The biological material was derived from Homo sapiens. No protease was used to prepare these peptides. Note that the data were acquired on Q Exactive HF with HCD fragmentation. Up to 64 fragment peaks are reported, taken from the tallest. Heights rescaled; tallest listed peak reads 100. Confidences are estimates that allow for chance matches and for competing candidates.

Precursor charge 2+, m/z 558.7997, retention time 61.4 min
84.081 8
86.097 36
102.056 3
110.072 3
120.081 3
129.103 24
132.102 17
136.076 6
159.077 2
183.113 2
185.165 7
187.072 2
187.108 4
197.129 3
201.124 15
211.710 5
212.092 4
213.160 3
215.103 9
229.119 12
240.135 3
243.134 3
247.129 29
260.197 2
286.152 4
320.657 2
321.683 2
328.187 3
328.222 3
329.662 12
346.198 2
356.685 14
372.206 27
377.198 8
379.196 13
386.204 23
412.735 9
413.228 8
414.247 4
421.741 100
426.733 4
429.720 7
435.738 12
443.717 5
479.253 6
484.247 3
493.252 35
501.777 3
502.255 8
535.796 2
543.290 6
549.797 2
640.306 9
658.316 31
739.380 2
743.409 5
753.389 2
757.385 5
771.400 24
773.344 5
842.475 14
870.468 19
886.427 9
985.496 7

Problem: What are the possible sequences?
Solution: {"REKEDLVDL": "very strong, 99%"}

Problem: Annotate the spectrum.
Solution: y1 132.10; y2 247.13; y3 346.20; b2 286.15; b3 414.25; b4 543.29; b5 658.32; b5 2+ 329.66; b6 771.40; b6 2+ 386.20; b7 870.47; b7 2+ 435.74; b8 985.50; b8 2+ 493.25; y2-H2O 229.12; y3-H2O 328.19; b5-H2O 640.31; b5-H2O 2+ 320.66; b6-H2O 753.39; b6-H2O 2+ 377.20; b7-H2O 2+ 426.73; b8-H2O 2+ 484.25; a6 743.41; a7 842.48; prec-H2O 2+ 549.80; int. LV-CO 185.17; int. VD-CO 187.11; int. LV 213.16; int. VD 215.10; K-NH3 immonium 84.08; L/I immonium 86.10; E immonium 102.06

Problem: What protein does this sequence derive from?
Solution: E3 ubiquitin-protein ligase RNF34 (RNF34, Q969K3), residues 138 to 146.

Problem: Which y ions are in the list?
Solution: y1, y2 and y3.

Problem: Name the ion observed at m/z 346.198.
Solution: The m/z 346.198 peak is y3, meaning the last 3 residues (VDL), charge 1+.

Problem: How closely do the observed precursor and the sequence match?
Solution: theoretical_mz=558.7984; error=+2.3 ppm.